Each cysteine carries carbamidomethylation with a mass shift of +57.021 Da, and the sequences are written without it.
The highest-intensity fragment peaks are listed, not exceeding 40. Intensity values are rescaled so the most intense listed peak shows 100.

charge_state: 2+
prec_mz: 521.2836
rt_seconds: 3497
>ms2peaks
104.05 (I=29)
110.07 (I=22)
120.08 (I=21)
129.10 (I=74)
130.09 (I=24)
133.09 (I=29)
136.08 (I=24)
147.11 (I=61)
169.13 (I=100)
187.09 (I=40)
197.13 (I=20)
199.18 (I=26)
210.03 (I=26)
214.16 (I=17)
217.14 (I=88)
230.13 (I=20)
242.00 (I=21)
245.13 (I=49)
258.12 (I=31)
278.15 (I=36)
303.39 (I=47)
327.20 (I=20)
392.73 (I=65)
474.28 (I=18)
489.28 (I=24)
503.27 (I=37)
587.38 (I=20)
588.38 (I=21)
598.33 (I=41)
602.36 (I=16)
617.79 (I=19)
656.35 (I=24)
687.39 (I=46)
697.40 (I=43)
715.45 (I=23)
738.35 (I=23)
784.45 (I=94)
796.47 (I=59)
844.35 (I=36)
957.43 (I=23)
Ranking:
  AWPGGVGNRK (90%)
Modified residues: none
Calculated mass: 1040.5516 Da
Error: +1.0 ppm
Cleavages seen: 4 of 9
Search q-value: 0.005
Protein: Branched-chain-amino-acid aminotransferase (Bcat, Q9VYD5)
Residues: 270-279
Residues whose order the peaks leave open: A1-W2, G4-V6, G7-R9
Interpreted peaks:
129.10	y1-H2O+
130.09	y1-NH3+
147.11	y1+
230.13	a2+
258.12	b2+
392.73	y8++
474.28	y4+
687.39	y7+
784.45	y8+

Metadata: The sample originates from Drosophila melanogaster. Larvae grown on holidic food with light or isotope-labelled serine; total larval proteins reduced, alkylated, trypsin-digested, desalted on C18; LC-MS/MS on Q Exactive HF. Digestion enzyme: trypsin. Fragmentation method: HCD.